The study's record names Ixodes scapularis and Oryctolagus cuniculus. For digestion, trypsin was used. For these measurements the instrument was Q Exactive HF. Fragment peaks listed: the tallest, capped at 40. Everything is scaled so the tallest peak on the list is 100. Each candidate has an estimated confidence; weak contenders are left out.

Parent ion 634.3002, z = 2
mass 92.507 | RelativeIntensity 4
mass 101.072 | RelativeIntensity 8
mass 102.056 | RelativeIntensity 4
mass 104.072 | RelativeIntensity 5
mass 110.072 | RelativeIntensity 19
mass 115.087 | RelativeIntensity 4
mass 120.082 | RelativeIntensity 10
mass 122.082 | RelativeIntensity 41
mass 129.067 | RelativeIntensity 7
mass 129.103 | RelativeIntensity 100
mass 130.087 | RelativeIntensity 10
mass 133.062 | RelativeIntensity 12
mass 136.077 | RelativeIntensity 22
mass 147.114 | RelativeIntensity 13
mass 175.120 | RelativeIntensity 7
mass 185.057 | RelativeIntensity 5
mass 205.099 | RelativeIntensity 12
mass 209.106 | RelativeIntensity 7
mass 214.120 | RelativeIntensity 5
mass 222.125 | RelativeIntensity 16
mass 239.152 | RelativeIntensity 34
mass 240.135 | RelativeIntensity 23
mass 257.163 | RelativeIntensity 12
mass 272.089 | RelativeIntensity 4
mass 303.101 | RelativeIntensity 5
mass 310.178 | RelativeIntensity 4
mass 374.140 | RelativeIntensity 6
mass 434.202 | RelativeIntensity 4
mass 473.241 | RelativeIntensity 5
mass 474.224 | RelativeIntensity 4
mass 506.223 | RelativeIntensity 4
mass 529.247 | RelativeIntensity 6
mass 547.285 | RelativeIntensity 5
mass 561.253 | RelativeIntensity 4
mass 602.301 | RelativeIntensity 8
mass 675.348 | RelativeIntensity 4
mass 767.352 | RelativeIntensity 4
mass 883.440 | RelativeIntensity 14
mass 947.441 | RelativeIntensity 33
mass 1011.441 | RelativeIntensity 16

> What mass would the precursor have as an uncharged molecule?
The calculation (m/z − 1.00728) × 2 returns 1266.586 Da.

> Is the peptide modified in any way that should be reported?
Yes. Modification(s): oxidation on M4 and oxidation on M6.

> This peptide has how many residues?
Peptide length = 9 residues.

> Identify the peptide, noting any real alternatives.
KQPM(+15.99)FM(+15.99)YYK
Estimated probability: 0.99

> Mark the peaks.
y1-H2O at 129.103 | b2-H2O at 239.152 | y7-CH4SO at 947.441 | b2-NH3 at 240.135 | immonium Y at 136.077 | y7 at 1011.441 | y1 at 147.114 | b2 at 257.163 | immonium F at 120.082 | y1-NH3 at 130.087 | immonium Q at 101.072 | precursor-CH4SO(2+) at 602.301 | y3 at 473.241 | y2 at 310.178 | y5 at 767.352 | y7(2+) at 506.223 | y7-CH4SO(2+) at 474.224 | b8(2+) at 561.253

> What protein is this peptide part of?
Putative vitellogenin-1 (A0A4D5RGV6, Ixodes scapularis), residues 883 to 891; the same sequence is also encoded elsewhere (other genes: 2).

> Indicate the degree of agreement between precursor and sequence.
Calc. m/z 634.2961, error +6.4 ppm.

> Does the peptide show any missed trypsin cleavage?
1: after K1.